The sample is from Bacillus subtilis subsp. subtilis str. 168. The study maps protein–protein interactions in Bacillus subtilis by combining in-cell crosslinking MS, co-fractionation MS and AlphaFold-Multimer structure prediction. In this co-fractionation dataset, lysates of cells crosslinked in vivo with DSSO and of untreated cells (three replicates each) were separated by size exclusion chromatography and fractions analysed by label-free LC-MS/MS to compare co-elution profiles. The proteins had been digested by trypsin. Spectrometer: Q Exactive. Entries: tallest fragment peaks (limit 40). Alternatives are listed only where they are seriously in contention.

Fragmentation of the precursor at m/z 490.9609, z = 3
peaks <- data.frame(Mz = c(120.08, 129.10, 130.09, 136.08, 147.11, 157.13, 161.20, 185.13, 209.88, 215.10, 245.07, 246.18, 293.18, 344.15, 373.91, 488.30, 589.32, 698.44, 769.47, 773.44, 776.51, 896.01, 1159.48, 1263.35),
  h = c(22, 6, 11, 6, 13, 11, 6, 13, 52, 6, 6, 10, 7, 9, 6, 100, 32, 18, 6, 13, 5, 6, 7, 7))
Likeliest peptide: RLAFPLAIVDEVK (prob. 99%)
Formula: C69H115N17O18 | Monoisotopic mass: 1469.8606 Da | Share of listed intensity explained: 73% | Cleavages seen: 7 of 12 | Protein: Probable NADH-dependent flavin oxidoreductase YqiG (yqiG, P54524) | Location: 198-210 | Stretches of unproven order: R1-F4, V9-E11
Explained peaks:
F immonium	120.08
y1-18	129.10
y1-17	130.09
y1	147.11
internal-LA-28	157.13
internal-LA	185.13
internal-VD	215.10
y2	246.18
b5^2+	293.18
internal-VDE	344.15
b4	488.30
y5	589.32
b6	698.44
b7	769.47
y7	773.44